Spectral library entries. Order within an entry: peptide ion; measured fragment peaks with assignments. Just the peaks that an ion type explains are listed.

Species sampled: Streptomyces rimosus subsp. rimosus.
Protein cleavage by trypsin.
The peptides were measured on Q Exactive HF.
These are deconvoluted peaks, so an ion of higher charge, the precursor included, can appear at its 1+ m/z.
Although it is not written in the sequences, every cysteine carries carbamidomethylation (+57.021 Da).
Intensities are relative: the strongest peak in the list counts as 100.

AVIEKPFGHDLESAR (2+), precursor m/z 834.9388
143.118 <5> "a2",
171.113 <12> "b2",
175.119 <2> "y1",
215.139 <2> "internal-IE-CO",
240.135 <18> "internal-EK-H2O",
243.134 <6> "internal-IE",
258.145 <4> "internal-EK",
284.197 <11> "b3",
333.188 <3> "y3",
371.229 <2> "internal-IEK",
385.245 <3> "a4",
413.240 <5> "b4",
554.238 <1> "internal-PFGHD",
575.318 <8> "y5",
619.818 <1> "y11-H2O^2",
690.341 <3> "y6",
827.402 <3> "y7",
884.422 <7> "y8",
1031.493 <5> "y9",
1110.532 <2> "y10-H2O",
1111.522 <3> "y10-NH3",
1128.545 <100> "y10",
1239.608 <1> "y11-NH3",
1256.640 <20> "y11",
1367.672 <2> "y12-H2O",
1385.684 <10> "y12",
1498.768 <8> "y13",
1597.829 <1> "y14",
1668.874 <26> "precursor"
Confidence: very high

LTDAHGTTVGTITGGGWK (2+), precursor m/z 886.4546
129.103 <24> "y1-H2O",
147.114 <26> "y1",
159.092 <29> "immonium W",
330.167 <13> "b3",
504.259 <17> "y5",
510.270 <38> "a5",
538.265 <30> "b5",
595.284 <18> "b6",
605.305 <35> "y6",
686.353 <39> "y14^2",
779.387 <13> "y16^2",
876.460 <32> "y9",
975.526 <19> "y10",
1076.579 <18> "y11",
1177.621 <20> "y12",
1234.651 <100> "y13",
1371.723 <15> "y14",
1424.734 <19> "y15-H2O"
Confidence: very high